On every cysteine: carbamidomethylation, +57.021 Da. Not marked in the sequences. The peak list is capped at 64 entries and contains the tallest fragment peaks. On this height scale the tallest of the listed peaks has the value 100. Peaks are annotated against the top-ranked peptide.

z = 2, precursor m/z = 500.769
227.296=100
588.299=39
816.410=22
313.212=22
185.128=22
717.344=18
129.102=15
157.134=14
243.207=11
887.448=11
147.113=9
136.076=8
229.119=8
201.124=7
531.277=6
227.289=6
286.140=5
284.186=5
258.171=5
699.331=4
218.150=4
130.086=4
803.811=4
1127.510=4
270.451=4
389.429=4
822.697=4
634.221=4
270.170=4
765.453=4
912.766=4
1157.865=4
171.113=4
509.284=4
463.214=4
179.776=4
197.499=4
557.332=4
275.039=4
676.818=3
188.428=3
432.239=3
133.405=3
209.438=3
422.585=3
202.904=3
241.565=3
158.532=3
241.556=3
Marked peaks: y1 (147.113); y2 (218.150); y5 (531.277); y6 (588.299); y7 (717.344); y8 (816.410); y9 (887.448); b2 (185.128); y1-H2O (129.102); y1-NH3 (130.086); y2-NH3 (201.124); y6-NH3++ (286.140); y7-H2O (699.331); a2 (157.134)
Possible peptides:
1. LAVEGPSEAK, probability 0.99
PTMs: none; Molecular formula: C43H73N11O16; Monoisotopic mass: 999.5237 Da; Bond coverage: 7 of 9; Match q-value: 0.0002; Source protein: Filamin-A (FLNA, P21333); Location: 1390-1399; Observed mass: 999.523 Da; Cleavage: one end was not made by the enzyme; Order not fixed by the main ion series: P6-E8

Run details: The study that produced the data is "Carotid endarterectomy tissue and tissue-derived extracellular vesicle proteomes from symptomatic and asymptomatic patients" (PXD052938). Material from Homo sapiens was analysed. Proteins were proteolysed with trypsin. Run on Orbitrap Exploris 480, fragmented with HCD.